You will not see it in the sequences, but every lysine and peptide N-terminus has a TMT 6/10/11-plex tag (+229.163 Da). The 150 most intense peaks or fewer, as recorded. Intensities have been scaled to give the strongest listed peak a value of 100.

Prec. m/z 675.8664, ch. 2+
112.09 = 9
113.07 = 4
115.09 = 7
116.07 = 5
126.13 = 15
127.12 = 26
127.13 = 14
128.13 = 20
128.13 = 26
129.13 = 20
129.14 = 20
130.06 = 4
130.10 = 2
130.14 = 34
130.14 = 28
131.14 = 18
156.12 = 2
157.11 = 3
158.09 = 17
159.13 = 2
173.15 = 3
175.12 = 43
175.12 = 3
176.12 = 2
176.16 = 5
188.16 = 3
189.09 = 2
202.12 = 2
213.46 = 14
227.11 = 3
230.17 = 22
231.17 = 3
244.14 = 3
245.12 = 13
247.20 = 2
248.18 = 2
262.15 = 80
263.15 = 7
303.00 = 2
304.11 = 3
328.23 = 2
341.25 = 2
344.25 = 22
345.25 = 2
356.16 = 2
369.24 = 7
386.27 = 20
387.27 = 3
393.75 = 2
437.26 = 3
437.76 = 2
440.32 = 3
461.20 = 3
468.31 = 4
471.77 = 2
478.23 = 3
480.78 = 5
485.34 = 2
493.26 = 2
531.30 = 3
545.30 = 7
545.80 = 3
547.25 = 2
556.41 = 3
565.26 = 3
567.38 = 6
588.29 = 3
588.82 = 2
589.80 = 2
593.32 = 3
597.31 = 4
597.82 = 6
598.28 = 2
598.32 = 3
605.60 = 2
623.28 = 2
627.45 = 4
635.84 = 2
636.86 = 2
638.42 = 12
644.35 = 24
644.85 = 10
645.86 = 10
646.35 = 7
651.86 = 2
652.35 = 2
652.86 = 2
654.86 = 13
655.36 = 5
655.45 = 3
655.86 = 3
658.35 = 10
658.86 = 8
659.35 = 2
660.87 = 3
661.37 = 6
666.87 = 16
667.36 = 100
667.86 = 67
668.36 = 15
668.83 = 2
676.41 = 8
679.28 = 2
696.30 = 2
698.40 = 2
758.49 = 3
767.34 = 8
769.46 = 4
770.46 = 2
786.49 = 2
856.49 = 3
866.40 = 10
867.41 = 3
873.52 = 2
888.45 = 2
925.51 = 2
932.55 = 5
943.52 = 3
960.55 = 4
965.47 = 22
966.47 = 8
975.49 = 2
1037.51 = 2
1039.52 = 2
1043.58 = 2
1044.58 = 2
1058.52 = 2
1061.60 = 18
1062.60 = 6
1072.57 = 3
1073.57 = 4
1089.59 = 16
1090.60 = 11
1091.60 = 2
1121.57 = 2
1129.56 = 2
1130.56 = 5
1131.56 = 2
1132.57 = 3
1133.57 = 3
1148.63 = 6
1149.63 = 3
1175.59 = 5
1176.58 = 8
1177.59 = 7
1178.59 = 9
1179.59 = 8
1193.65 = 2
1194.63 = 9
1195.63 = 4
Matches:
1) RVVAMSSESR (confidence 99%)
Chemical formula: C52[13C]4H100N17[15N]O18S; Monoisotopic mass: 1349.7288 Da; Matched intensity: 71%; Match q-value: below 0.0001; Protein match: Starch-binding domain-containing protein 1 (STBD1, A0A9L0RI06); Location: 248-257; Neutral mass: 1349.718 Da
Peaks accounted for: 112.09 (imm R-NH3), 126.13 (tag reporter), 127.12 (tag reporter), 127.13 (tag reporter), 128.13 (tag reporter), 128.13 (tag reporter), 129.13 (tag reporter), 129.14 (tag reporter), 130.14 (tag reporter), 130.14 (tag reporter), 131.14 (tag reporter), 157.11 (y1-H2O), 158.09 (y1-NH3), 175.12 (y1), 176.12 (y1 isotope), 230.17 (cleaved tag), 231.17 (cleaved tag isotope), 244.14 (y2-H2O), 245.12 (y2-NH3), 262.15 (y2), 263.15 (y2 isotope), 304.11 (int SSE), 386.27 (b1), 387.27 (b1 isotope), 393.75 (b5 2+), 437.26 (b6 2+), 437.76 (b6 2+ isotope), 461.20 (y4-NH3), 468.31 (b2-NH3), 471.77 (b7-H2O 2+), 478.23 (y4), 480.78 (b7 2+), 485.34 (b2), 545.30 (b8 2+), 545.80 (b8 2+ isotope), 547.25 (y5-H2O), 556.41 (a3), 565.26 (y5), 567.38 (b3-NH3), 588.82 (b9 2+), 627.45 (a4), 638.42 (b4-NH3), 655.45 (b4), 666.87 (precursor-H2O 2+), 667.36 (precursor-NH3 2+), 667.86 (precursor-NH3 2+ isotope), 668.36 (precursor-NH3 2+ 2nd isotope), 679.28 (y6-NH3), 696.30 (y6), 758.49 (a5), 767.34 (y7), 769.46 (b5-NH3), 770.46 (b5-NH3 isotope), 786.49 (b5), 856.49 (b6-NH3), 866.40 (y8), 867.41 (y8 isotope), 873.52 (b6), 932.55 (a7), 943.52 (b7-NH3), 960.55 (b7), 965.47 (y9), 966.47 (y9 isotope), 1061.60 (a8), 1062.60 (a8 isotope), 1072.57 (b8-NH3), 1073.57 (b8-NH3 isotope), 1089.59 (b8), 1090.60 (b8 isotope), 1091.60 (b8 2nd isotope)

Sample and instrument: Organism of origin: Equus caballus. Proteins were digested with trypsin. Measurements were performed with Q Exactive HF as the instrument.